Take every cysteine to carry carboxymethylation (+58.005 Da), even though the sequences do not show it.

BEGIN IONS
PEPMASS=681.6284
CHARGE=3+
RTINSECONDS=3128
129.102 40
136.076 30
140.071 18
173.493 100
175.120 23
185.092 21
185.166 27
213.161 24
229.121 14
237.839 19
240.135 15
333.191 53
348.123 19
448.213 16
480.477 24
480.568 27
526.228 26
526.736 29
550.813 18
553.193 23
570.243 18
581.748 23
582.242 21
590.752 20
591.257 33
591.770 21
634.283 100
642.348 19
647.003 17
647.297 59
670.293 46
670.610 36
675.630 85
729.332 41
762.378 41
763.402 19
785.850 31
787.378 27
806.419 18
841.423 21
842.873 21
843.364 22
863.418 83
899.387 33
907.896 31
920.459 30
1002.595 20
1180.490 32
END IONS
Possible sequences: {"QTENNYLECQKGEDTGR": "99%"}
Modifications: only the fixed ones
Elemental formula: C81H127N25O35S
Monoisotopic mass: 2041.8647 Da
Matched intensity: 38%
Backbone bonds with an ion: 10 of 16
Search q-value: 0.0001
Protein's organism: Homo sapiens
Residues the ladder does not order: Q1-E3, N5-Y6, C9-Q10, G12-E13, T15-G16
Peak assignments: 136.076: Imm-Y; 175.120: y1; 333.191: y3; 448.213: y4; 526.228: y9^2; 581.748: y10-H2O^2; 582.242: y10-NH3^2; 590.752: y10^2; 634.283: y6; 647.297: y11^2; 675.630: prec-H2O^3; 762.378: y7; 785.850: y13^2; 842.873: y14^2; 1180.490: y10

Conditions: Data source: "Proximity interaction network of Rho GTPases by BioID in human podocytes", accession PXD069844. organism=Homo sapiens. Conditions of this sample: material: immortalized podocytes, streptavidin pulldown; treatment: BioID bait Cdc42; genotype: wild type. Proteins were cut into peptides with trypsin. Spectra were acquired on Orbitrap Fusion.